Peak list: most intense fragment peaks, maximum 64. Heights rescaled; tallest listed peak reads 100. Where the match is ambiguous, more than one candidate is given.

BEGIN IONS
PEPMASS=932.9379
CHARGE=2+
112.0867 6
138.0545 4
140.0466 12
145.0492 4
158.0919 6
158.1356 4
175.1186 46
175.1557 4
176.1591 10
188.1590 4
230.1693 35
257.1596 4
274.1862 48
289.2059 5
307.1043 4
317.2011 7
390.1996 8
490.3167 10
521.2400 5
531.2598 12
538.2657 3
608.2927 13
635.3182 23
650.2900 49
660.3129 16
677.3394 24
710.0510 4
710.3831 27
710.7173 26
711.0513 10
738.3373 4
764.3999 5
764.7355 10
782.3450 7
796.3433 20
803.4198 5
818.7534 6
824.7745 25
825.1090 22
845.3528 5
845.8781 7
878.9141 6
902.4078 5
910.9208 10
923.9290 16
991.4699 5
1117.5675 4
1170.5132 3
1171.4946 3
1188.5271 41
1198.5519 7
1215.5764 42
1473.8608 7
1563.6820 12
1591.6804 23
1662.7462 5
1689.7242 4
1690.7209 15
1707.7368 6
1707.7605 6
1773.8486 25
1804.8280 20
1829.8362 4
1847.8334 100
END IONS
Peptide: [+229.1629]-C[+57.0215]MRPPQTDC[+57.0215]SEVR, probability 0.99
Elemental formula: C71[13C]4H126N23[15N]O25S3 | Share of listed intensity explained: 48% | Bond coverage: 6 of 12 | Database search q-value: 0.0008 | Protein match: Kazal-like domain-containing protein (NEMVEDRAFT_v1g205537, A7S1Y8) | Neutral mass: 1863.861 Da
Peak assignments: 175.1186 y1; 274.1862 y2; 650.2900 y5; 1188.5271 y10; 738.3373 y12^2; 390.1996 b1; 521.2400 b2; 677.3394 b3; 1215.5764 b8; 608.2927 b8^2; 1591.6804 b11; 796.3433 b11^2; 845.8781 b12^2; 158.0919 y1-17; 257.1596 y2-17; 1170.5132 y10-18; 1171.4946 y10-17; 660.3129 b3-17; 1198.5519 b8-17; 1563.6820 a11; 923.9290 precursor-18^2; 112.0867 immonium R-17; 230.1693 cleaved tag

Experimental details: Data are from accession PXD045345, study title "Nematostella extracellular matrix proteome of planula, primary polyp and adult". Sample origin: Nematostella vectensis. Recorded for this sample: material: decellularized mesoglea (extracellular matrix). Peptides were generated by digestion with trypsin. The instrument in this experiment was Q Exactive.